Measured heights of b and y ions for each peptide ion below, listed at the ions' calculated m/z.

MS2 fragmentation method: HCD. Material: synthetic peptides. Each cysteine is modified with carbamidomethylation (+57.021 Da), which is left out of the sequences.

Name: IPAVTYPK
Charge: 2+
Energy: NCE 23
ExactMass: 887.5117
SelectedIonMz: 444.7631
peakList:
  147.113: 10  # y_1
  211.144: 50  # b_2
  244.166: 20  # y_2
  388.221: 999  # y_7²⁺
  508.277: 30  # y_4
  607.345: 40  # y_5
  678.382: 150  # y_6
  775.435: 210  # y_7

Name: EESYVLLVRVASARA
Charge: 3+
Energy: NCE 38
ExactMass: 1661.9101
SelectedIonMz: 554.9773
peakList:
  259.092: 80  # b_2
  365.720: 40  # y_7²⁺
  404.225: 40  # y_4
  415.254: 100  # y_8²⁺
  471.796: 400  # y_9²⁺
  475.262: 50  # y_5
  528.338: 999  # y_10²⁺
  574.331: 100  # y_6
  577.872: 899  # y_11²⁺
  659.404: 310  # y_12²⁺
  702.920: 769  # y_13²⁺
  767.441: 80  # y_14²⁺

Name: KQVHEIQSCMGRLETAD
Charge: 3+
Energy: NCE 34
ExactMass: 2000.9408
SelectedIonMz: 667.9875
peakList:
  134.045: 999  # y_1
  205.082: 660  # y_2
  247.148: 189  # b_4²⁺
  257.161: 132  # b_2
  306.130: 113  # y_3
  311.669: 547  # b_5²⁺
  356.229: 302  # b_3
  368.211: 302  # b_6²⁺
  432.240: 604  # b_7²⁺
  475.756: 207  # b_8²⁺
  493.288: 585  # b_4
  555.772: 94  # b_9²⁺
  622.331: 754  # b_5
  704.357: 94  # y_6
  727.853: 170  # b_12²⁺
  735.415: 547  # b_6
  761.379: 830  # y_7
  784.395: 113  # b_13²⁺
  823.867: 75  # y_14²⁺
  848.917: 453  # b_14²⁺
  863.473: 132  # b_7
  892.419: 679  # y_8
  899.440: 245  # b_15²⁺
  934.959: 75  # b_16²⁺
  950.505: 57  # b_8
  1052.450: 302  # y_9
  1139.482: 660  # y_10
  1267.541: 94  # y_11
  1380.625: 38  # y_12

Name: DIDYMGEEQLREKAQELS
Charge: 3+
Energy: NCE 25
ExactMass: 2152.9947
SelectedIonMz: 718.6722
peakList:
  106.050: 30  # y_1
  219.134: 10  # y_2
  229.118: 290  # b_2
  344.145: 350  # b_3
  507.209: 120  # b_4
  638.249: 30  # b_5
  665.852: 40  # y_11²⁺
  730.373: 40  # y_12²⁺
  758.884: 579  # y_13²⁺
  824.404: 480  # y_14²⁺
  905.936: 310  # y_15²⁺
  960.511: 10  # y_8
  963.449: 999  # y_16²⁺
  968.441: 30  # b_16²⁺
  1024.983: 40  # b_17²⁺

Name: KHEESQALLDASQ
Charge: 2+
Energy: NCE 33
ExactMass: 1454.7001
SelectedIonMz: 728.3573
peakList:
  147.076: 999  # y_1
  234.108: 989  # y_2
  266.161: 100  # b_2
  305.146: 100  # y_3
  370.172: 20  # b_6²⁺
  395.204: 70  # b_3
  405.691: 220  # b_7²⁺
  420.173: 70  # y_4
  462.233: 240  # b_8²⁺
  518.775: 80  # b_9²⁺
  524.246: 80  # b_4
  533.257: 70  # y_5
  576.288: 240  # b_10²⁺
  611.278: 50  # b_5
  611.807: 70  # b_11²⁺
  646.341: 40  # y_6
  655.323: 30  # b_12²⁺
  739.337: 100  # b_6
  810.374: 330  # b_7
  923.458: 380  # b_8
  1036.542: 180  # b_9
  1151.569: 140  # b_10
  1222.606: 120  # b_11
  1309.638: 60  # b_12

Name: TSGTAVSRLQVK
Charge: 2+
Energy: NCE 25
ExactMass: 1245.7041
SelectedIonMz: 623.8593
peakList:
  147.113: 638  # y_1
  189.087: 250  # b_2
  246.108: 69  # b_3
  246.181: 583  # y_2
  347.156: 236  # b_4
  374.240: 111  # y_3
  418.193: 222  # b_5
  450.785: 97  # y_8²⁺
  487.324: 83  # y_4
  501.272: 333  # b_10²⁺
  501.309: 222  # y_9²⁺
  517.262: 194  # b_6
  529.819: 999  # y_10²⁺
  550.807: 333  # b_11²⁺
  573.336: 597  # y_11²⁺
  643.425: 139  # y_5
  730.457: 708  # y_6
  760.395: 111  # b_8
  829.525: 638  # y_7
  873.479: 180  # b_9
  900.562: 472  # y_8
  1001.537: 513  # b_10
  1058.632: 333  # y_10
  1100.606: 694  # b_11
  1145.664: 28  # y_11

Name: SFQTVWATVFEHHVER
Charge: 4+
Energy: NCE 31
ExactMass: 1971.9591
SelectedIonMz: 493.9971
peakList:
  175.119: 200  # y_1
  235.108: 210  # b_2
  270.648: 110  # y_4²⁺
  304.162: 110  # y_2
  339.178: 400  # y_5²⁺
  363.166: 130  # b_3
  385.196: 40  # y_9³⁺
  403.230: 210  # y_3
  403.699: 50  # y_6²⁺
  464.214: 190  # b_4
  477.233: 999  # y_7²⁺
  526.767: 450  # y_8²⁺
  540.289: 480  # y_4
  563.282: 50  # b_5
  577.291: 649  # y_9²⁺
  612.810: 689  # y_10²⁺
  677.348: 360  # y_5
  705.849: 280  # y_11²⁺
  749.362: 40  # b_6
  806.390: 370  # y_6
  953.459: 559  # y_7
  1052.527: 60  # y_8
  1153.575: 40  # y_9

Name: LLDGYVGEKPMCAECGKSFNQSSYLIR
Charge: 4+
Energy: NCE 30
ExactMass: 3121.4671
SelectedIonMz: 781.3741
peakList:
  175.119: 254  # y_1
  227.175: 545  # b_2
  288.203: 109  # y_2
  342.202: 182  # b_3
  399.224: 36  # b_4
  401.287: 91  # y_3
  562.287: 36  # b_5
  564.350: 36  # y_4
  651.382: 164  # y_5
  661.356: 36  # b_6
  671.859: 36  # y_11²⁺
  684.310: 36  # y_17³⁺
  700.370: 109  # y_12²⁺
  716.661: 54  # y_18³⁺
  738.414: 327  # y_6
  759.359: 200  # y_19³⁺
  780.385: 218  # y_13²⁺
  802.373: 36  # y_20³⁺
  821.380: 490  # y_21³⁺
  844.907: 36  # y_14²⁺
  854.403: 545  # y_22³⁺
  866.473: 127  # y_7
  880.425: 145  # y_15²⁺
  908.757: 73  # y_23³⁺
  927.765: 363  # y_24³⁺
  960.441: 418  # y_16²⁺
  966.107: 999  # y_25³⁺
  980.516: 236  # y_8
  1003.802: 127  # y_26³⁺
  1025.961: 36  # y_17²⁺
  1074.487: 872  # y_18²⁺
  1127.584: 200  # y_9
  1138.535: 145  # y_19²⁺
  1214.616: 454  # y_10
  1231.567: 254  # y_21²⁺
  1399.733: 36  # y_12

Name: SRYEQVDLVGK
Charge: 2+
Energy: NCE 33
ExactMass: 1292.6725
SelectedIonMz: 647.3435
peakList:
  147.113: 150  # y_1
  204.134: 749  # y_2
  244.140: 30  # b_2
  303.203: 200  # y_3
  332.656: 40  # b_5²⁺
  382.190: 30  # b_6²⁺
  407.204: 10  # b_3
  416.287: 110  # y_4
  439.704: 130  # b_7²⁺
  496.246: 30  # b_8²⁺
  531.314: 40  # y_5
  536.246: 80  # b_4
  630.382: 10  # y_6
  664.305: 150  # b_5
  758.441: 10  # y_7
  763.373: 60  # b_6
  878.400: 999  # b_7
  991.484: 490  # b_8
  1050.547: 20  # y_9
  1090.553: 240  # b_9
  1147.574: 90  # b_10

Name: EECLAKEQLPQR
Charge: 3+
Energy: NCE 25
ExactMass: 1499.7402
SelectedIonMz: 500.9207
peakList:
  175.119: 40  # y_1
  200.619: 190  # y_3²⁺
  257.161: 30  # y_4²⁺
  259.092: 60  # b_2
  303.178: 30  # y_2
  400.230: 999  # y_3
  419.123: 20  # b_3
  449.759: 250  # y_7²⁺
  485.277: 599  # y_8²⁺
  494.724: 10  # b_8²⁺
  513.314: 150  # y_4
  541.819: 360  # y_9²⁺
  621.835: 609  # y_10²⁺
  641.373: 70  # y_5
  686.356: 30  # y_11²⁺
  770.416: 90  # y_6
  860.382: 20  # b_7
  898.510: 20  # y_7
  969.548: 20  # y_8
  988.440: 20  # b_8

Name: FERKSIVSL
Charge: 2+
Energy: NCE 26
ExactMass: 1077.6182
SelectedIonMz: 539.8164
peakList:
  132.102: 110  # y_1
  219.134: 889  # y_2
  277.118: 60  # b_2
  318.202: 120  # y_3
  381.219: 80  # b_6²⁺
  401.761: 140  # y_7²⁺
  430.753: 999  # b_7²⁺
  433.219: 30  # b_3
  474.269: 529  # b_8²⁺
  561.314: 60  # b_4
  648.346: 60  # b_5
  761.430: 370  # b_6
  802.515: 30  # y_7
  860.499: 889  # b_7
  947.531: 60  # b_8

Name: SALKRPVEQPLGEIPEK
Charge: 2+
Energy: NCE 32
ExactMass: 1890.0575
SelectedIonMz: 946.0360
peakList:
  147.113: 120  # y_1
  276.155: 80  # y_2
  373.208: 999  # y_3
  486.292: 140  # y_4
  505.293: 40  # b_9²⁺
  553.819: 60  # b_10²⁺
  556.357: 70  # b_5
  610.362: 80  # b_11²⁺
  615.335: 60  # y_5
  638.872: 60  # b_12²⁺
  672.356: 160  # y_6
  703.394: 300  # b_13²⁺
  759.936: 120  # b_14²⁺
  872.983: 30  # b_16²⁺
  881.520: 110  # b_8
  882.493: 80  # y_8
  1009.579: 160  # b_9
  1219.716: 80  # b_11
  1276.737: 40  # b_12
  1335.715: 40  # y_12
  1405.780: 529  # b_13
  1518.864: 420  # b_14